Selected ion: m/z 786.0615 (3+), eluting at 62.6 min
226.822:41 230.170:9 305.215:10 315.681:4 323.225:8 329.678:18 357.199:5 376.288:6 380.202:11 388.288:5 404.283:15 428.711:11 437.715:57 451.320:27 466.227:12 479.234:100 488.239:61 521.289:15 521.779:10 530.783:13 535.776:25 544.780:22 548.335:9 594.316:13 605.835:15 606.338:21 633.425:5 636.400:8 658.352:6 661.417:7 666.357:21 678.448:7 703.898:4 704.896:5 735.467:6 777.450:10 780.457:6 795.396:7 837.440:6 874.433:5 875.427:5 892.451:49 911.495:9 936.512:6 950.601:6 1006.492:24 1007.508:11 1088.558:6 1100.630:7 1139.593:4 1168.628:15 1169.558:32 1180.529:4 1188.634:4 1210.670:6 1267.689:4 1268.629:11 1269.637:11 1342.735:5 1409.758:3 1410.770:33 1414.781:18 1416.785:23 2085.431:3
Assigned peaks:
666.357  y6
795.396  y7 +E
892.451  y8 +P
1006.492  y9 +N
1169.558  y10 +Y
1268.629  y11 +V
521.289  b2 +(tmtpro)-SE
658.352  b3 +H
329.678  b3 2+
380.202  b4 2+ +T
437.715  b5 2+ +D
488.239  b6 2+ +T
1088.558  b7 +L
544.780  b7 2+
594.316  b8 2+ +V
875.427  y8-NH3
428.711  b5-H2O 2+
479.234  b6-H2O 2+
535.776  b7-H2O 2+
305.215  cleaved tag
1269.637  y11 M+1
Peptide candidates:
#1 (tmtpro)-SEHTDTLVYNPEGALSYR	99%
Mods: a TMTpro tag on the N-terminus
Elemental formula: C97[13C]7H159N25[15N]2O35
Calculated mass: 2355.1667 Da
Share of listed intensity explained: 55%
Cleavages seen: 11 of 17
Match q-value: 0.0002
Measured neutral mass: 2355.163 Da

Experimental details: The peptides come from proteins digested with trypsin. Instrument of acquisition: Orbitrap Fusion Lumos.